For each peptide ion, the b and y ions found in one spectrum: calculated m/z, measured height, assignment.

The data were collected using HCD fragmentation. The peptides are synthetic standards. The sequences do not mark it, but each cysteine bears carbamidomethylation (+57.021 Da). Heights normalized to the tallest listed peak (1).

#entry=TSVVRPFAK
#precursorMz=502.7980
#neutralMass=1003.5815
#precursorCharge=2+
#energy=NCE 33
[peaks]
(147.113 1.00) "y(1)"
(189.087 0.43) "b(2)"
(218.150 0.21) "y(2)"
(288.155 0.08) "b(3)"
(359.224 0.05) "y(6)(2+)"
(365.218 0.03) "y(3)"
(408.758 0.27) "y(7)(2+)"
(452.274 0.42) "y(8)(2+)"
(462.271 0.23) "y(4)"
(543.325 0.24) "b(5)"
(618.372 0.28) "y(5)"
(640.378 0.03) "b(6)"
(717.441 0.90) "y(6)"
(787.446 0.21) "b(7)"
(816.509 0.93) "y(7)"
(858.483 0.41) "b(8)"
(903.541 0.47) "y(8)"

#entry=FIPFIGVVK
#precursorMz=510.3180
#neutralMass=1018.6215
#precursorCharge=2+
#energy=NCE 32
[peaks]
(147.113 0.07) "y(1)"
(246.181 0.05) "y(2)"
(261.160 0.13) "b(2)"
(345.250 0.02) "y(3)"
(358.213 0.07) "b(3)"
(380.242 1.00) "y(7)(2+)"
(402.271 0.12) "y(4)"
(515.355 0.23) "y(5)"
(662.424 0.23) "y(6)"
(759.476 0.98) "y(7)"

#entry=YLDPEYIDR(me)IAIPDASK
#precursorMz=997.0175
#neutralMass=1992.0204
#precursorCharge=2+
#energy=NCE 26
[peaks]
(234.145 0.03) "y(2)"
(305.182 0.10) "y(3)"
(392.182 0.02) "b(3)"
(517.262 0.47) "y(5)"
(630.346 0.03) "y(6)"
(682.348 0.02) "b(11)(2+)"
(688.383 0.01) "y(12)(2+)"
(701.383 0.02) "y(7)"
(801.430 1.00) "y(14)(2+)"
(858.944 0.09) "y(15)(2+)"
(880.449 0.02) "b(15)(2+)"
(984.584 0.05) "y(9)"
(1009.451 0.03) "b(8)"
(1292.652 0.01) "b(10)"
(1363.689 0.04) "b(11)"
(1476.773 0.34) "b(12)"
(1601.853 0.02) "y(14)"
(1688.853 0.04) "b(14)"
(1759.890 0.01) "b(15)"